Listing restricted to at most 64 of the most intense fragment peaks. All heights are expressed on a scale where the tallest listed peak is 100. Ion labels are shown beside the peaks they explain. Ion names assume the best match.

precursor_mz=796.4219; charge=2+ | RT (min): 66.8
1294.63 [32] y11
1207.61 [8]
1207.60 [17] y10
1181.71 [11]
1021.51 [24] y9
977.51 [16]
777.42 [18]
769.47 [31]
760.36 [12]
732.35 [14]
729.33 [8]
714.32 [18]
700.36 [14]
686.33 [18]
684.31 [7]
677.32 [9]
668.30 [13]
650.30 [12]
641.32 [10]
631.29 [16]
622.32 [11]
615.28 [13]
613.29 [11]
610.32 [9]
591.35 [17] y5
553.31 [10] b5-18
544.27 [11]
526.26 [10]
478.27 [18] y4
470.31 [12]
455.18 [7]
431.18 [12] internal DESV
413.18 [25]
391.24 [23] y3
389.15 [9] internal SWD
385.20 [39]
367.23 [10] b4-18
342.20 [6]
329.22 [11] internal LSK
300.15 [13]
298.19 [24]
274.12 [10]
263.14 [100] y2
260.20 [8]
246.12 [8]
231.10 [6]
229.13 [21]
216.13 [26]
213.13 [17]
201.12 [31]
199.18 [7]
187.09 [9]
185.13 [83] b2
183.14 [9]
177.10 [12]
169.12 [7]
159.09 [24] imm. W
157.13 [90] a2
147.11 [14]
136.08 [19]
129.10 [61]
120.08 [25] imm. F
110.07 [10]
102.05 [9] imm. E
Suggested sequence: AILSWDESVLSKPF
Confidence: very high, 99%
Alternative assignments: nothing close
PTMs: none; Chemical formula: C75H114N16O22; Calculated mass: 1590.8294 Da; Explained intensity: 42%; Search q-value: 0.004; Measured neutral mass: 1590.829 Da; Cleavage: one end was not made by the enzyme; Residues the ladder does not order: A1-I2, D6-V9, P13-F14

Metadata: Proteins were cut into peptides with trypsin.